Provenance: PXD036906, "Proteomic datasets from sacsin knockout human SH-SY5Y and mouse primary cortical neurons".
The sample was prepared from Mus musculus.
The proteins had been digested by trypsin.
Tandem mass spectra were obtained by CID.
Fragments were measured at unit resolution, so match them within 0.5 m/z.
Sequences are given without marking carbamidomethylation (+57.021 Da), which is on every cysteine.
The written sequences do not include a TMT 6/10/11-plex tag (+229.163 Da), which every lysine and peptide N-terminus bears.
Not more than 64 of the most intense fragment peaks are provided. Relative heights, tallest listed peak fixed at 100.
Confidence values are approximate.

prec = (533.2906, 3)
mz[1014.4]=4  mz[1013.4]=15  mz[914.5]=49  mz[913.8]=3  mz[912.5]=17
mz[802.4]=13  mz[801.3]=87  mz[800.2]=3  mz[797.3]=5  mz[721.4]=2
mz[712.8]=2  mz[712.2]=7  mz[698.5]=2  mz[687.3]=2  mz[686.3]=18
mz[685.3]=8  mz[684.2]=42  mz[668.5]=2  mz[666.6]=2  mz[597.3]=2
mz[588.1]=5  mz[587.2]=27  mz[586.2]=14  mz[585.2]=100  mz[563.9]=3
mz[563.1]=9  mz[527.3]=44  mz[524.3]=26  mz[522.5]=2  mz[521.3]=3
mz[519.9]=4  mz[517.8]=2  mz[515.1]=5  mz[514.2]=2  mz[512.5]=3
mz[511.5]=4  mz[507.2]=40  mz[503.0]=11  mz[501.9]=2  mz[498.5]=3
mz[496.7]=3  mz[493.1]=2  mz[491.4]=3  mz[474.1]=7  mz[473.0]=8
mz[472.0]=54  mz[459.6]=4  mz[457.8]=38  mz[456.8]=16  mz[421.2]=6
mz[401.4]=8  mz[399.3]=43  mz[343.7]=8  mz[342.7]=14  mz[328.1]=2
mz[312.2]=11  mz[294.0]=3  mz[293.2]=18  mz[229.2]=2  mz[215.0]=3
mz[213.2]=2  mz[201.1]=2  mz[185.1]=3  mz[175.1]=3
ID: EDLVDLVLCHR, very high
PTMs: only the fixed ones
Elemental formula: C66[13C]4H117N18[15N]O21S
Calculated mass: 1596.8497 Da
Neutral mass: 1596.850 Da
Stretches of unproven order: E1-D2
Matched peaks: y1 = 175.1, y2 = 312.2, y3 = 472.0, y4 = 585.2, y4++ = 293.2, y5 = 684.2, y5++ = 342.7, y6 = 797.3, y6++ = 399.3, y7++ = 456.8, y9++ = 563.1, b3 = 587.2, b4 = 686.3, b5 = 801.3, b5++ = 401.4, b6 = 914.5, b6++ = 457.8, b7 = 1013.4, b7++ = 507.2, b10++ = 712.2, parent-H2O+++ = 527.3, y3 isotope = 473.0, y4 isotope = 586.2, b3 isotope = 588.1, y5 isotope = 685.3, b4 isotope = 687.3, b5 isotope = 802.4, b7 isotope = 1014.4